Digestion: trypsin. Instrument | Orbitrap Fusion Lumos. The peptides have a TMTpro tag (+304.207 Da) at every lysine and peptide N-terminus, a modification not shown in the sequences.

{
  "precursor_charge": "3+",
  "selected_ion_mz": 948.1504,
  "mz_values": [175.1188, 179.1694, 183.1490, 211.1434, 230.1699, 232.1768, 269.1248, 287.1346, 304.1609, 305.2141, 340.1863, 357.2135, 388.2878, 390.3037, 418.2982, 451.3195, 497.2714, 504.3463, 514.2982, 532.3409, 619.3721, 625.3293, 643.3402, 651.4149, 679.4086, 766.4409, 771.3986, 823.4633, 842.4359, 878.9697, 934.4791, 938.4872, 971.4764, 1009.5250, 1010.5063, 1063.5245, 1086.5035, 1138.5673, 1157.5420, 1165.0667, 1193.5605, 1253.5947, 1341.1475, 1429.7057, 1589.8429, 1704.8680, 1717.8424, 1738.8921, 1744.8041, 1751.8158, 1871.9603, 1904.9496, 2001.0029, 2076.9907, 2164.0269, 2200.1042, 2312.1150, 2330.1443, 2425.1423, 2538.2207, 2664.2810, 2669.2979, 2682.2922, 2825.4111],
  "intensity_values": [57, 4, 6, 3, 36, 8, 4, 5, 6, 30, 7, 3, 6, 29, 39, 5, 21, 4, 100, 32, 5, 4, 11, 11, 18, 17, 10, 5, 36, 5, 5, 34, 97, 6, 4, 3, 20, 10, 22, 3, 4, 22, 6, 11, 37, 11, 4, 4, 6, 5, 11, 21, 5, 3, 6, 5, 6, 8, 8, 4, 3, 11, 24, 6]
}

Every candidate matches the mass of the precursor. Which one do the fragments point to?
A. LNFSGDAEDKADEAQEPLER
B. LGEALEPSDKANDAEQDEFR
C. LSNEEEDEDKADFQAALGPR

A; LNFSGDAEDKADEAQEPLER. The number of matched b and y ions is 29 for A, 3 for B and 5 for C.

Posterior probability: 0.99
Fragment ions:
mz,ion
175.12,y1+
183.15,internal PL-CO
211.14,internal PL
287.13,y2-NH3+
304.16,y2+
305.21,cleaved tag
340.19,internal EPL
390.30,a1+
418.30,b1+
497.27,y4-NH3+
504.35,a2+
514.30,y4+
532.34,b2+
619.37,internal DKA
625.33,y5-H2O+
643.34,y5+
651.41,a3+
679.41,b3+
766.44,b4+
771.40,y6+
823.46,b5+
842.44,y7+
878.97,b11++
938.49,b6+
971.48,y8+
1009.53,b7+
1086.50,y9+
1138.57,b8+
1157.54,y10+
1165.07,b16++
1253.59,b9+
1589.84,y11+
1704.87,y12+
1871.96,b12+
1904.95,y14+
2001.00,b13+
2076.99,y16+
2164.03,y17+
2200.10,b15+
2312.12,b16-NH3+
2425.14,y19+